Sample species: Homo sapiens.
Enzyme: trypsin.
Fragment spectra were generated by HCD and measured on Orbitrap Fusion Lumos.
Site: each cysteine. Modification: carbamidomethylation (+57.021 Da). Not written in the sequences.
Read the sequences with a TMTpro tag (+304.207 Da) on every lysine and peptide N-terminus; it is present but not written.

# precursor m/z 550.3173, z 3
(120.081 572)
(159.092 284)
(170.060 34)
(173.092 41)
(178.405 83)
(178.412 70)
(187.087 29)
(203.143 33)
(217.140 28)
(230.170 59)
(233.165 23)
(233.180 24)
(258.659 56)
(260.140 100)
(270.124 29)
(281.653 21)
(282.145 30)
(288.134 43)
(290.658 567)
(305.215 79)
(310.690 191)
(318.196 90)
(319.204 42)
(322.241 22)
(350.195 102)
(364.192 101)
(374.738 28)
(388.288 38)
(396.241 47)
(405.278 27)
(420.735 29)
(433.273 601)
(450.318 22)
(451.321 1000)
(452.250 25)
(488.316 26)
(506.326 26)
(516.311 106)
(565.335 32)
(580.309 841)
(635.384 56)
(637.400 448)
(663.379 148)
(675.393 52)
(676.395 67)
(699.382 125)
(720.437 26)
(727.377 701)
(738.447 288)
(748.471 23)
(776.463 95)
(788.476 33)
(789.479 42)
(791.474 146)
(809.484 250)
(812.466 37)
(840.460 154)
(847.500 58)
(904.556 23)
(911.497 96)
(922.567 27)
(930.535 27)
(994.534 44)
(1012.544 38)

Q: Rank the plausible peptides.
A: QM(ox)FLATWK
Estimated confidence: 0.99

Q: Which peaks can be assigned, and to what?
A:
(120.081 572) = immonium F
(159.092 284) = immonium W
(170.060 34) = unknown
(173.092 41) = internal-AT
(178.405 83) = unknown
(178.412 70) = unknown
(187.087 29) = unknown
(203.143 33) = unknown
(217.140 28) = unknown
(230.170 59) = unknown
(233.165 23) = unknown
(233.180 24) = unknown
(258.659 56) = unknown
(260.140 100) = internal-TW-CO
(270.124 29) = internal-TW-H2O
(281.653 21) = unknown
(282.145 30) = unknown
(288.134 43) = internal-TW
(290.658 567) = unknown
(305.215 79) = whole tag
(310.690 191) = y2-NH3++
(318.196 90) = unknown
(319.204 42) = y2++
(322.241 22) = unknown
(350.195 102) = unknown
(364.192 101) = unknown
(374.738 28) = unknown
(388.288 38) = unknown
(396.241 47) = y4-H2O++
(405.278 27) = a1
(420.735 29) = unknown
(433.273 601) = b1
(450.318 22) = unknown
(451.321 1000) = y1
(452.250 25) = unknown
(488.316 26) = unknown
(506.326 26) = unknown
(516.311 106) = b2-CH4SO
(565.335 32) = unknown
(580.309 841) = b2
(635.384 56) = unknown
(637.400 448) = y2
(663.379 148) = b3-CH4SO
(675.393 52) = unknown
(676.395 67) = unknown
(699.382 125) = a3
(720.437 26) = y3-H2O
(727.377 701) = b3
(738.447 288) = y3
(748.471 23) = unknown
(776.463 95) = b4-CH4SO
(788.476 33) = unknown
(789.479 42) = unknown
(791.474 146) = y4-H2O
(809.484 250) = y4
(812.466 37) = a4
(840.460 154) = b4
(847.500 58) = b5-CH4SO
(904.556 23) = y5-H2O
(911.497 96) = b5
(922.567 27) = y5
(930.535 27) = unknown
(994.534 44) = b6-H2O
(1012.544 38) = b6

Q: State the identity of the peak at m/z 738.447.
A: m/z 738.447 is due to y3, that is, the last 3 residues (TWK), charge 1+.

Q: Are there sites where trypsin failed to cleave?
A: It has none.

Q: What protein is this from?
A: AP-1 complex subunit beta-1 (AP1B1, Q10567), residues 844 to 851.

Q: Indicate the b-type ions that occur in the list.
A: b1, b2, b3, b4, b5 and b6.